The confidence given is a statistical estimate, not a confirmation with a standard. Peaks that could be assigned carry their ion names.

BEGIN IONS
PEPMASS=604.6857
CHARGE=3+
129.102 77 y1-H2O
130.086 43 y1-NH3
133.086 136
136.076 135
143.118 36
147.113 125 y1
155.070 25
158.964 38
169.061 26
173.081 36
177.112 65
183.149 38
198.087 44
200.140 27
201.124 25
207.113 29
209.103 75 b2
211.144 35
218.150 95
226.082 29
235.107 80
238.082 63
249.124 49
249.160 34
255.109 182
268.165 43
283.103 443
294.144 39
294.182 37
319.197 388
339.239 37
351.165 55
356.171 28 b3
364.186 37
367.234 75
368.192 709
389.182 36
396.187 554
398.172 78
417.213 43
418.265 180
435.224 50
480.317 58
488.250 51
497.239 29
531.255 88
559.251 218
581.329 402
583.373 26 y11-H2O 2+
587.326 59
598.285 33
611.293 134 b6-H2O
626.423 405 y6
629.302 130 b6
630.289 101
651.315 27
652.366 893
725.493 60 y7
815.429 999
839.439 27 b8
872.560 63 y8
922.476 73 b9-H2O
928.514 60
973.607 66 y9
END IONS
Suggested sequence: AHFTATPLTFVPIGVLK (very likely, 90%)
PTMs: none
Formula: C88H138N20O21
Matched intensity: 16%
Cleavages seen: 8 of 16
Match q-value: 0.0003
Residues the ladder does not order: A1-H2, T4-T6, P7-L8, P12-L16

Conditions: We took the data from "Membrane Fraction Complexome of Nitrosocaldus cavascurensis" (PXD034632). In terms of species, the sample is from Candidatus Nitrosocaldus cavascurensis. Proteolytic enzyme: trypsin. Measured on Q Exactive HF. Fragment m/z values are singly charged equivalents where a charge could be assigned, and as recorded otherwise.